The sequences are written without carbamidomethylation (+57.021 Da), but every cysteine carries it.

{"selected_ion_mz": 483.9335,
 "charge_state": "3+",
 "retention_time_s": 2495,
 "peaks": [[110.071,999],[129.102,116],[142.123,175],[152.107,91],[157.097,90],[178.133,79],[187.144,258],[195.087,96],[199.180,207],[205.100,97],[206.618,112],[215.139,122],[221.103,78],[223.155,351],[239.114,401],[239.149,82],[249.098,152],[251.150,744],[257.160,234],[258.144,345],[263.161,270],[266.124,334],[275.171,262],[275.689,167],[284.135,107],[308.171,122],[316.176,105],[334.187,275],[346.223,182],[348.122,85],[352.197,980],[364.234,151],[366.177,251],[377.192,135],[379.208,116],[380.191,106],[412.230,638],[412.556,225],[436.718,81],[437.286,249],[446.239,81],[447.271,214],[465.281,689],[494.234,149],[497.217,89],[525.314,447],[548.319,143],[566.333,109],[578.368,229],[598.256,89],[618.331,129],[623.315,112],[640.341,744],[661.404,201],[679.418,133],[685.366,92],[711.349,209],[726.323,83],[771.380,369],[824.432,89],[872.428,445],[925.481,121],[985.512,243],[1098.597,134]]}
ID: LTHIITMDLHQK
Estimated confidence: 50%
Could also be: LTHLITMDLHQK 50%
Observed mass: 1448.779 Da
Matched peaks under the best match:
110.071 immonium H
352.197 b3
251.150 int. HI
640.341 y5
465.281 b4
412.230 y3
525.314 y4
872.428 y7
239.114 int. TH
771.380 y6
223.155 int. HI-CO
258.144 y2-NH3
266.124 int. HQ
334.187 b3-H2O
263.161 y4²⁺
275.171 y2
187.144 a2
366.177 int. DLH
437.286 a4
985.512 y8
257.160 y2-H2O
578.368 b5
412.556 y10³⁺
447.271 b4-H2O
661.404 b6-H2O
364.234 int. HII
494.234 int. DLHQ
377.192 y6-H2O²⁺
1098.597 y9
679.418 b6
618.331 y10²⁺
215.139 b2
925.481 b8
379.208 int. LHQ
129.102 y1-H2O
206.618 y3²⁺
623.315 y5-NH3
497.217 int. MDLH
348.122 int. TMD
436.718 y7²⁺
446.239 y11³⁺
221.103 int. TH-H2O

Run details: Sample from Homo sapiens. For these spectra the fragmentation method was HCD.